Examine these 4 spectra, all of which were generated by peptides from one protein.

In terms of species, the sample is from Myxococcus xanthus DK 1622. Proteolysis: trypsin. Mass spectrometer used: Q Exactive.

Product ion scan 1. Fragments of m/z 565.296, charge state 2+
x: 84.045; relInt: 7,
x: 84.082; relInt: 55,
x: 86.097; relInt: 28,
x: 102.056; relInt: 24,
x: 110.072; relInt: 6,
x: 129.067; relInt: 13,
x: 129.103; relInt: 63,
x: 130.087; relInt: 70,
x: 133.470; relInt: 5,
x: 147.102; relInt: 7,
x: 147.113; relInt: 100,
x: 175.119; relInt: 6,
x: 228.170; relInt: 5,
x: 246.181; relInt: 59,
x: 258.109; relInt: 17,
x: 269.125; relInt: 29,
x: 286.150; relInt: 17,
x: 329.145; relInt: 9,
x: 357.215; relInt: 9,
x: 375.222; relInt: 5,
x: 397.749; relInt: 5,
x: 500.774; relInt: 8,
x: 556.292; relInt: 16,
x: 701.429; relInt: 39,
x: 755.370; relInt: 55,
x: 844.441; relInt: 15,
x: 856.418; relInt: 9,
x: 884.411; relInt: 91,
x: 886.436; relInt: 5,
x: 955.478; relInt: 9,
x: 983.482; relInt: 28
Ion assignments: 147.113: y(1)+ | 884.411: b(8)+ | 130.087: y(1)-NH3+ | 129.103: y(1)-H2O+ | 246.181: y(2)+ | 84.082: K-NH3 immonium | 755.370: b(7)+ | 269.125: b(2)-NH3+ | 983.482: b(9)+ | 102.056: a(1)+ | 286.150: b(2)+ | 556.292: precursor-H2O++ | 844.441: y(8)+ | 856.418: a(8)+ | 357.215: y(3)-H2O+ | 955.478: a(9)+ | 500.774: y(9)++ | 84.045: E-H2O immonium | 375.222: y(3)+ | 228.170: y(2)-H2O+
Possible peptides:
#1 ERPTVGDEVK: 0.99

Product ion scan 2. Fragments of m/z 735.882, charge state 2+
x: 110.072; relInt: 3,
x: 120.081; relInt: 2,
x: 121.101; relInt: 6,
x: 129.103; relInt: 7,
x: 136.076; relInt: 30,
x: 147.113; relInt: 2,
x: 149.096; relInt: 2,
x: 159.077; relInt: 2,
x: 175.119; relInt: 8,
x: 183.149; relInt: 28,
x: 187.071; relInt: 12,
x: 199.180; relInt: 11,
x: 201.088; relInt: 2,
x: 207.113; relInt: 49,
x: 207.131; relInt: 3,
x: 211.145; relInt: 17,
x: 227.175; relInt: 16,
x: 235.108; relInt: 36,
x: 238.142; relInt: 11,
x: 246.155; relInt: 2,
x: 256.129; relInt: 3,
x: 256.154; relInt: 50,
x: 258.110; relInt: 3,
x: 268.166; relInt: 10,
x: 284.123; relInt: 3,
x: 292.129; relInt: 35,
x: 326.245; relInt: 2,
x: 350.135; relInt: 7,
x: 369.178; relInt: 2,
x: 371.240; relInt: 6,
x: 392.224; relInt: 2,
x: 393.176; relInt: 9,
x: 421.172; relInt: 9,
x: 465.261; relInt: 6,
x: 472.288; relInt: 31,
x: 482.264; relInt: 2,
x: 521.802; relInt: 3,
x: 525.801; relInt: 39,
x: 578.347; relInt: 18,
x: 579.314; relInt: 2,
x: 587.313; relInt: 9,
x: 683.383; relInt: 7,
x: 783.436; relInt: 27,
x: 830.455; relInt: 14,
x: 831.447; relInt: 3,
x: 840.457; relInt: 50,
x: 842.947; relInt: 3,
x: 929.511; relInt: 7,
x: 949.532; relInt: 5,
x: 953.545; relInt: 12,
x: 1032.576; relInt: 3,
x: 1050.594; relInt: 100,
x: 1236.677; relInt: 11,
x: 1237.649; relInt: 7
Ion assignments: 1050.594: y(10)+ | 840.457: y(8)+ | 207.113: a(2)+ | 525.801: y(10)++ | 235.108: b(2)+ | 292.129: b(3)+ | 472.288: y(4)+ | 136.076: Y immonium | 183.149: int(PL-CO) | 783.436: y(7)+ | 211.145: int(PL) | 187.071: int(GE) | 953.545: y(9)+ | 268.166: int(PLG) | 393.176: a(4)+ | 587.313: y(5)+ | 421.172: b(4)+ | 175.119: y(1)+ | 350.135: int(YGE) | 371.240: y(3)+ | 1032.576: y(10)-H2O+ | 284.123: int(GEP) | 159.077: int(GE-CO) | 579.314: int(PLGPVD) | 392.224: y(7)++ | 369.178: int(GPVD)
Possible peptides:
#1 AYGEPLGPVDTPVR: 0.99

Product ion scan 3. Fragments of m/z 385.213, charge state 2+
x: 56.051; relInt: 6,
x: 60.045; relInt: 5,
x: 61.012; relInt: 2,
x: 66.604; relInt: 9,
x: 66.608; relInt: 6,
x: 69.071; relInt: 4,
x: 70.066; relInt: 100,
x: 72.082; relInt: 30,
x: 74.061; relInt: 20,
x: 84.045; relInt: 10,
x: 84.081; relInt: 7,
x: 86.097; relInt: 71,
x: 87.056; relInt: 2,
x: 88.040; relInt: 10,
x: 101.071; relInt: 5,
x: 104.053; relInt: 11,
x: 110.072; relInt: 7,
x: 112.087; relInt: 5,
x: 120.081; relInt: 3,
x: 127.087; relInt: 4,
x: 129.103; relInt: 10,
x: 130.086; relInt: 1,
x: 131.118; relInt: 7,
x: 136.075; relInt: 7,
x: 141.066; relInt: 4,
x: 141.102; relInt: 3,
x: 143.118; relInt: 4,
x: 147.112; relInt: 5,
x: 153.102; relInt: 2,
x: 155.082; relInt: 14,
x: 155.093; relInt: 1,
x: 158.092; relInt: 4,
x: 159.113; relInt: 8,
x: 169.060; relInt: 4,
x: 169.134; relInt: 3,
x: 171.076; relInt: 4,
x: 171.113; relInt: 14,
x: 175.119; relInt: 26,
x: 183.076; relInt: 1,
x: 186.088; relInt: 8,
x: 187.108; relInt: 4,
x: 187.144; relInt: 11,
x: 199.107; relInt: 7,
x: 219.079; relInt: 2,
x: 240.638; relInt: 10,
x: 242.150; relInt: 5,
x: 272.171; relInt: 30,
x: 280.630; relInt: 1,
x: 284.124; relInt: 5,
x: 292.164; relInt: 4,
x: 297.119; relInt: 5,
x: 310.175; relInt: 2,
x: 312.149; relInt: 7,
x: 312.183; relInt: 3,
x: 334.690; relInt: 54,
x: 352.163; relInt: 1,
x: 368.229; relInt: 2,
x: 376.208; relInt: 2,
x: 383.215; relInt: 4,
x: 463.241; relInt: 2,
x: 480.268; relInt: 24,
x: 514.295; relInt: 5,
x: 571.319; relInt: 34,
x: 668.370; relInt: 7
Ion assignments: 70.066: P immonium | 86.097: L/I immonium | 334.690: y(6)++ | 571.319: y(5)+ | 175.119: y(1)+ | 74.061: a(1)+ | 155.082: int(PG) | 171.113: a(2)+ | 84.045: E-H2O immonium | 199.107: b(2)+ | 668.370: y(6)+ | 284.124: int(PGE) | 112.087: R-NH3 immonium | 514.295: y(4)+ | 127.087: int(PG-CO) | 158.092: y(1)-NH3+ | 376.208: precursor-H2O++ | 368.229: y(3)-NH3+
Possible peptides:
#1 TPGEPLR: 0.95

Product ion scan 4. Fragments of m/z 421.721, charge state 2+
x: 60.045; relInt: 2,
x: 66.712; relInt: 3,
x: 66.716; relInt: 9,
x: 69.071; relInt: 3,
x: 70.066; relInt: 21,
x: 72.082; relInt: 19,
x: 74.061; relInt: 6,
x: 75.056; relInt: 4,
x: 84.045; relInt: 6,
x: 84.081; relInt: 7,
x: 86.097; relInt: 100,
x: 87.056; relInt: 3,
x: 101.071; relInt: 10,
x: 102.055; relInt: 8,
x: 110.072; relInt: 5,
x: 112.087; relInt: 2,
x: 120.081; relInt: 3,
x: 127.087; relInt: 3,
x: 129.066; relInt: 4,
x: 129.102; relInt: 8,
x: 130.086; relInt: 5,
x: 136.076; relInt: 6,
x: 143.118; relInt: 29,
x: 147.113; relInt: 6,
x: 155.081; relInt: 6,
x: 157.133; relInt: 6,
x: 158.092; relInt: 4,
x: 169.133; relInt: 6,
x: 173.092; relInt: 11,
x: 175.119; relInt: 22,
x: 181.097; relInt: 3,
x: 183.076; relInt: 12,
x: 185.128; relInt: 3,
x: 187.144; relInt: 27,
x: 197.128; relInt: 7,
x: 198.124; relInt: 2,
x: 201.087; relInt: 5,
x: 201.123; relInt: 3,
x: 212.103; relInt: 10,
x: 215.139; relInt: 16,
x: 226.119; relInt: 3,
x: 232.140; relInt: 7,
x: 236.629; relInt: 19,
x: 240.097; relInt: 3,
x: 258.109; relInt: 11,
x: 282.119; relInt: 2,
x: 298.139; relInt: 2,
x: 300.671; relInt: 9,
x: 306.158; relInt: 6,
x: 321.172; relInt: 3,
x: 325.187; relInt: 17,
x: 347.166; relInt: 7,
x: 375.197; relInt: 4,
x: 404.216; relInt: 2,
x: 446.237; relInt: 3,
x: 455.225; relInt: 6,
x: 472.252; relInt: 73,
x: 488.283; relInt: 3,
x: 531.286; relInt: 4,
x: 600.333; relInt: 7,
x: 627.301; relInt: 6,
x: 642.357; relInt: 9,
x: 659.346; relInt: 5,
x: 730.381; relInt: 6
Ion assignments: 86.097: L/I immonium | 472.252: y(4)+ | 175.119: y(1)+ | 70.066: P immonium | 236.629: y(4)++ | 183.076: b(2)-H2O+ | 173.092: a(2)+ | 258.109: b(3)+ | 101.071: int(AG-CO) | 642.357: y(6)+ | 102.055: a(1)+ | 455.225: y(4)-NH3+ | 84.045: E-H2O immonium | 201.087: b(2)+ | 375.197: y(3)+ | 129.066: int(AG) | 158.092: y(1)-NH3+ | 240.097: b(3)-H2O+ | 112.087: R-NH3 immonium | 298.139: int(PAE)
Possible peptides:
#1 EAGIPAER: 0.99

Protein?
Phosphoenolpyruvate carboxylase (ppc, Q1D3N4).

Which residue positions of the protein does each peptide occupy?
EAGIPAER (126-133), ERPTVGDEVK (206-215), AYGEPLGPVDTPVR (243-256), TPGEPLR (337-343).

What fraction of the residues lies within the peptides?
The peptides cover 39 of the 889 residues, i.e. 4%.